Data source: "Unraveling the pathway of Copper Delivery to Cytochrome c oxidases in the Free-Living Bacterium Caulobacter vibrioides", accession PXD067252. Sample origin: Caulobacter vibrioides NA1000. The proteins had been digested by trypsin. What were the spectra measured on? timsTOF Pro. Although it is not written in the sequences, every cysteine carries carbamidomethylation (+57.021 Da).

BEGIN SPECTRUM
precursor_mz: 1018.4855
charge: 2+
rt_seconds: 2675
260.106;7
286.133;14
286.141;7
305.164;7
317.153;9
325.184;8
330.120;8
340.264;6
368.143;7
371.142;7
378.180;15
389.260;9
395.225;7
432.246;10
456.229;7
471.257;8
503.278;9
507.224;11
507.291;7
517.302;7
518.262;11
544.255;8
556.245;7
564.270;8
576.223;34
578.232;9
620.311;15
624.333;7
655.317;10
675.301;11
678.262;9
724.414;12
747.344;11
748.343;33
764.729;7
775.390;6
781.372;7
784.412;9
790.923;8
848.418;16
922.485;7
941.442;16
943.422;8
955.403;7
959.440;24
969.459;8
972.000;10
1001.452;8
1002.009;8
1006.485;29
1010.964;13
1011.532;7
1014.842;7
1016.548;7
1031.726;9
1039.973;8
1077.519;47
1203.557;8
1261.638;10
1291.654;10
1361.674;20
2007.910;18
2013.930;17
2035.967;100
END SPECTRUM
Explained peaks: 378.180 (y3); 507.224 (y4); 620.311 (y5); 848.418 (y7); 1006.485 (y9); 1077.519 (y10); 1361.674 (y13); 576.223 (b5); 675.301 (b6); 959.440 (b9); 941.442 (b9-H2O); 2035.967 (prec)
Call: GVMQCVANVASAVELEACK
Certainty: fairly high, 90%
Runners-up: -
Molecular formula: C83H142N24O29S3; Monoisotopic mass: 2034.9537 Da; Error: +1.4 ppm; Backbone bonds with an ion: 8 of 18; Organism: Caulobacter vibrioides; Order taken from the database: G1-C5, A7-V9, S11-A12, V13-E14, A17-K19